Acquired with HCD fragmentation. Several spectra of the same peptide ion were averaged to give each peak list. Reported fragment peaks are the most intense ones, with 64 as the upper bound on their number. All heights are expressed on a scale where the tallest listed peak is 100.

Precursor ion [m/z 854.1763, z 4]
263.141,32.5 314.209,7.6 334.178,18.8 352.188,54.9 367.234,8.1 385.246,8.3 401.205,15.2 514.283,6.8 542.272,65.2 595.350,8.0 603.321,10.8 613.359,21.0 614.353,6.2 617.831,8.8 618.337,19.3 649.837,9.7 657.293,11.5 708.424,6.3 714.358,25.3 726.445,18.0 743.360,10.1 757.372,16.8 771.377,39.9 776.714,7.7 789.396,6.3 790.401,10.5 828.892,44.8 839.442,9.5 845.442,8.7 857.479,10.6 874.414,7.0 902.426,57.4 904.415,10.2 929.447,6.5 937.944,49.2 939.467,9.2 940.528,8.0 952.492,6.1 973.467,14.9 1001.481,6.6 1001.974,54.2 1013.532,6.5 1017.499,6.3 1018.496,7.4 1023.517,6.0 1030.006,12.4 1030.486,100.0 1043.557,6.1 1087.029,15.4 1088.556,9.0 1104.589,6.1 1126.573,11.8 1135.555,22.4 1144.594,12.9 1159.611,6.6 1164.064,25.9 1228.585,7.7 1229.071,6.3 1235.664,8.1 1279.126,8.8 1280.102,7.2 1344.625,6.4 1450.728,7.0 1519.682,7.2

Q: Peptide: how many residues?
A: It contains 32 residues.

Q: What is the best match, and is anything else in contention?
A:
1. IVTALDIMTEGPLGGAAFN[Deamidated]NEFGRPALN[Deamidated]GYFR | 0.90
2. IVTALDIMTEGPLGGAAFNN[Deamidated]EFGRPALN[Deamidated]GYFR | 0.05
Localization is not certain.

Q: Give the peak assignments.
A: 314.209 is b3; 367.234 is b4-H2O; 385.246 is b4; 401.205 is internal TALD; 542.272 is y4; 595.350 is b6-H2O; 613.359 is b6; 614.353 is b6 M+1; 649.837 is y11(2+); 708.424 is b7-H2O; 714.358 is y12(2+); 726.445 is b7; 757.372 is y21(3+); 771.377 is y13(2+); 828.892 is y14(2+); 857.479 is b8; 902.426 is y15(2+); 937.944 is y16(2+); 973.467 is y17(2+); 1001.974 is y18(2+); 1030.486 is y19(2+); 1087.029 is y20(2+); 1126.573 is b11-H2O; 1135.555 is y21(2+); 1144.594 is b11; 1164.064 is y22(2+); 1228.585 is y23(2+); 1229.071 is y23(2+) M+1; 1344.625 is y25(2+)

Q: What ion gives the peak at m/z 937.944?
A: At m/z 937.944 the ion is y16(2+), which denotes the last 16 residues (AFNNEFGRPALNGYFR), charge 2+.